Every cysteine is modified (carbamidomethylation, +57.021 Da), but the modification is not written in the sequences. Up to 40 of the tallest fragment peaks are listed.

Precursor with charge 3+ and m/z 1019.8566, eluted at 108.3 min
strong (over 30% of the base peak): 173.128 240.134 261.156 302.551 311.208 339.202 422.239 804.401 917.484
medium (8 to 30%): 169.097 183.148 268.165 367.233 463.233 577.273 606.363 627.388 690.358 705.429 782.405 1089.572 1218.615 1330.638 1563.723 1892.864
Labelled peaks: y(2) = 261.156, y(4) = 463.233, y(5) = 577.273, y(6) = 690.358, y(7) = 804.401, y(8) = 917.484, y(10) = 1089.572, y(11) = 1218.615, y(14) = 1563.723, y(18) = 1892.864, y(12)-NH3 = 1330.638, b(5)-H2O = 422.239, a(2) = 173.128, int(PA) = 169.097, int(PAA) = 240.134, int(VPA) = 268.165, int(VPAA) = 339.202, int(VPGI) = 367.233, int(PGIVFL) = 627.388
Ranked matches: {"TVPAAVPGIVFLSGGQSEEEATLNLNAMNK": "90%"}
Modified residues: none | Formula: C133H217N35O45S | Explained intensity: 79% | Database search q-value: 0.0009 | Residues the ladder does not order: T1-L12, S13-Q16, S17-E19, A21-T22, A27-M28, N29-K30

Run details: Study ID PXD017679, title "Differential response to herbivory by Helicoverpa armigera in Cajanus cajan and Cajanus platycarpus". Organism(s): Cajanus cajan. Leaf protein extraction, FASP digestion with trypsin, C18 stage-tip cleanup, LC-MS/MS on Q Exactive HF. Recorded for this sample: material: leaf. Proteolytic enzyme: trypsin. The measurements were made on Q Exactive HF.